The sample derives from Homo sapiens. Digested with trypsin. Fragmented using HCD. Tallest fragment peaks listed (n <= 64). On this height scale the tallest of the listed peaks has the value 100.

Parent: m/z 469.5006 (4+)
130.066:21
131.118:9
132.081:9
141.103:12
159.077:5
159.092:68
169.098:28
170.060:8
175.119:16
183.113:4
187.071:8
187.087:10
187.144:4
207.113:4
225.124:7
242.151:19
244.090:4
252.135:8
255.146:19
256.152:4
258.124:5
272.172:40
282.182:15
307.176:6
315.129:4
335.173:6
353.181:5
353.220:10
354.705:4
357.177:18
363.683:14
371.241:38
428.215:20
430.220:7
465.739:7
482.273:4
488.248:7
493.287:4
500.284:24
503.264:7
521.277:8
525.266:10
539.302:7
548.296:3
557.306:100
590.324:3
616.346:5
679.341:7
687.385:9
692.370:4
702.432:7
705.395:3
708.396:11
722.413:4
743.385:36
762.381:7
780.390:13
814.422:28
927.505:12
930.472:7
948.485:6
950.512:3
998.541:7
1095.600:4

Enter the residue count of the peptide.
Residue count: 18.

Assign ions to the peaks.
y1 +R 175.119 | y2 +P 272.172 | y3 +V 371.241 | y4 +E 500.284 | y5 +G 557.306 | y6 +W 743.385 | y7 +A 814.422 | y8 +I 927.505 | y9 +A 998.541 | y10 +P 1095.600 | b2 +LQ 242.151 | b3 +D 357.177 | b4 +A 428.215 | b5 +P 525.266 | b7 +PG 679.341 | b8 +T 780.390 | b10 +PA 948.485 | y2-NH3 255.146 | y4-H2O 482.273 | y6-NH3++ 363.683 | b2-NH3 225.124 | b8-H2O 762.381 | b10-H2O 930.472 | internal AP-CO 141.103 | internal GT 159.077 | internal AP 169.098 | internal DA 187.071 | internal PPG 252.135 | internal AW 258.124 | internal PAI 282.182 | internal QDA 315.129 | internal PPGT 353.181 | internal PAIA 353.220 | internal PPGTPA 521.277 | internal PAIAW 539.302 | imm(W) 159.092

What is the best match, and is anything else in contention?
LQDAPPGTPAIAWGEVPR (prob. 0.99)

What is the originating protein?
Interleukin-27 receptor subunit alpha (IL27RA, Q6UWB1), residues 425 to 442.

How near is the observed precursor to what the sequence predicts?
The mass error is +2.5 ppm, as the calculated m/z is 469.4994.